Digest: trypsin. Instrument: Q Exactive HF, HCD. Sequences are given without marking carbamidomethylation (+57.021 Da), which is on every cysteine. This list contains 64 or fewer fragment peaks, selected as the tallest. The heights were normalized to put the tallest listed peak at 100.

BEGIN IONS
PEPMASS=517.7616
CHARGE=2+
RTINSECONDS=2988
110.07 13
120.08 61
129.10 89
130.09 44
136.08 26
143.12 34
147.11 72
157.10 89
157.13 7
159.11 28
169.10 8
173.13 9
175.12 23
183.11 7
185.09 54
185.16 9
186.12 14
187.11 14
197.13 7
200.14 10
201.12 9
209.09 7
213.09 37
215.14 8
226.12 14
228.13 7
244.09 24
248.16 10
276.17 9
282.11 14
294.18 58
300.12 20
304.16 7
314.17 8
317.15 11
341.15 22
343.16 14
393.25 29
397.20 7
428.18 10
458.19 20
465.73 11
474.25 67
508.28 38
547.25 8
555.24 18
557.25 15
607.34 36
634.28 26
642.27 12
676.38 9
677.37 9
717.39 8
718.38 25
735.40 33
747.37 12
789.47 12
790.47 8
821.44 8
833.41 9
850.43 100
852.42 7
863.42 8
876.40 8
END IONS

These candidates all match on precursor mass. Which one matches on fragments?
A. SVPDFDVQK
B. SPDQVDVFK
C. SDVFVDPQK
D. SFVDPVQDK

Candidate B: SPDQVDVFK. Totals of matched b and y ions: 3 for A, 12 for B, 2 for C and 2 for D.

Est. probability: 99%
Explained peaks: {"imm F": 120.08, "y1-H2O": 129.10, "y1-NH3": 130.09, "y1": 147.11, "a2": 157.10, "b2": 185.09, "internal QV-CO": 200.14, "internal PD": 213.09, "internal QV": 228.13, "internal DQ": 244.09, "y2-H2O": 276.17, "b3-H2O": 282.11, "y2": 294.18, "b3": 300.12, "internal VDV": 314.17, "internal PDQ": 341.15, "internal DQV": 343.16, "y3": 393.25, "b4": 428.18, "internal DQVD": 458.19, "y8²⁺": 474.25, "y4": 508.28, "internal PDQVD": 555.24, "y5": 607.34, "b6": 642.27, "y6-H2O": 717.39, "y6-NH3": 718.38, "y6": 735.40, "y7-NH3": 833.41, "y7": 850.43}